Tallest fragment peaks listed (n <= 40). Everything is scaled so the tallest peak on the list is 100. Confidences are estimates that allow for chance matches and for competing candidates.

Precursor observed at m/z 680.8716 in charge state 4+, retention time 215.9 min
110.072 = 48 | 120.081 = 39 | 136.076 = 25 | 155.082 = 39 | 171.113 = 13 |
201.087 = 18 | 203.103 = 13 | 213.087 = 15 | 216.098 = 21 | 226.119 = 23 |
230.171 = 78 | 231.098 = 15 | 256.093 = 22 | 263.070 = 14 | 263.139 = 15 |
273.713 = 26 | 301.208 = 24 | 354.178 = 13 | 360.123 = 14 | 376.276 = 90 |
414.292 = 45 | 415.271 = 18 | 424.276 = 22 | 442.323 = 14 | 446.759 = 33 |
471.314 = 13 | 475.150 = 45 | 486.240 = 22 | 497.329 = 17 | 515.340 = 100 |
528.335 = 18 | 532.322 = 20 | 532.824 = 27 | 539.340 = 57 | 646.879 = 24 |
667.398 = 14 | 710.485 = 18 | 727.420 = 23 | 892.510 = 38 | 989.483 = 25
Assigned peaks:
m/z 376.276: y1
m/z 539.340: y2
m/z 667.398: y3
m/z 892.510: y6
m/z 446.759: y6 2+
m/z 301.208: b1
m/z 414.292: b2
m/z 515.340: b3
m/z 727.420: b5
m/z 989.483: b7
m/z 497.329: b3-H2O
m/z 155.082: int PG
m/z 171.113: int VA
m/z 201.087: int AE
m/z 213.087: int PD
m/z 216.098: int SQ
m/z 226.119: int PGA
m/z 263.070: int DM(+15.99)
m/z 354.178: int PGAQ
m/z 360.123: int PDM(+15.99)
m/z 475.150: int PDM(+15.99)D
m/z 136.076: Y immonium
m/z 230.171: intact tag
ID: (+229.16)-ALTPDM(+15.99)DVVAEISQLPGAQYK(+229.16) [fairly confident, 90%]
Calculated monoisotopic mass: 2719.4508 Da | Mass error: +2.4 ppm | Explained intensity: 68% | Bonds covered: 9 of 20

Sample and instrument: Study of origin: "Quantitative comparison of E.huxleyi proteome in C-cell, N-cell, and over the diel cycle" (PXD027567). Species of origin: Emiliania huxleyi. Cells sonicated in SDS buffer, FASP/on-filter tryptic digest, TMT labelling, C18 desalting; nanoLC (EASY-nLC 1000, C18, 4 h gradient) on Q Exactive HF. The protein sample was treated with trypsin for digestion. Tandem mass spectra were obtained on Q Exactive HF by means of HCD fragmentation.